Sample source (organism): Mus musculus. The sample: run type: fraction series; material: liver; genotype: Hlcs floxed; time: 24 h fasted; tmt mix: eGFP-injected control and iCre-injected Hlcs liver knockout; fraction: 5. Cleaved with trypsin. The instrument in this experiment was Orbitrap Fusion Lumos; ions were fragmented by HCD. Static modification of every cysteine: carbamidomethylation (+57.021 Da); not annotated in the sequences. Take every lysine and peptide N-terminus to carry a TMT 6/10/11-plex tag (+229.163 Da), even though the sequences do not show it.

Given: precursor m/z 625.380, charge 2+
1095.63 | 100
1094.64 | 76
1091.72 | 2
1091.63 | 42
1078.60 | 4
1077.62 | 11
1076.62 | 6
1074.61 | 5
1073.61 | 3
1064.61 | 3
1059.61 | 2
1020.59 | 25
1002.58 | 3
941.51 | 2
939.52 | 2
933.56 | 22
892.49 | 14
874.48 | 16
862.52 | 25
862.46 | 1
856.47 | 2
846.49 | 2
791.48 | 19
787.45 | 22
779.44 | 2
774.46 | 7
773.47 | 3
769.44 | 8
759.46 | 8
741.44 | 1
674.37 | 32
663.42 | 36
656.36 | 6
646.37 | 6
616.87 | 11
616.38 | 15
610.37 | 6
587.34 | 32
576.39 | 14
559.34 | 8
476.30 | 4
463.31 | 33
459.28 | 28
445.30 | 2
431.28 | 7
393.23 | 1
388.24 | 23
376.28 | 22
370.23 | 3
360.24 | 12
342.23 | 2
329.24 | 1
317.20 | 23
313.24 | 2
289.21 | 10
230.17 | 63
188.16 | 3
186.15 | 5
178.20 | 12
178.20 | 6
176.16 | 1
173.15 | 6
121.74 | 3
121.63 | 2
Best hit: SAAQSLSK (confidence 99%)
Elemental formula: C48[13C]8H98N12[15N]2O17
Calculated mass: 1248.7443 Da
Intensity explained: 59%
Cleavages seen: 7 of 7
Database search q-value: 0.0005
Observed mass: 1248.745 Da
Stretches of unproven order: none
Marked peaks: 376.28: y(1), 463.31: y(2), 576.39: y(3), 663.42: y(4), 791.48: y(5), 862.52: y(6), 933.56: y(7), 317.20: b(1), 388.24: b(2), 459.28: b(3), 587.34: b(4), 674.37: b(5), 787.45: b(6), 874.48: b(7), 445.30: y(2)-18, 773.47: y(5)-18, 774.46: y(5)-17, 370.23: b(2)-18, 656.36: b(5)-18, 769.44: b(6)-18, 856.47: b(7)-18, 289.21: a(1), 360.24: a(2), 431.28: a(3), 559.34: a(4), 646.37: a(5), 759.46: a(6), 846.49: a(7), 616.38: precursor-18^2+, 616.87: precursor-17^2+, 230.17: tag ion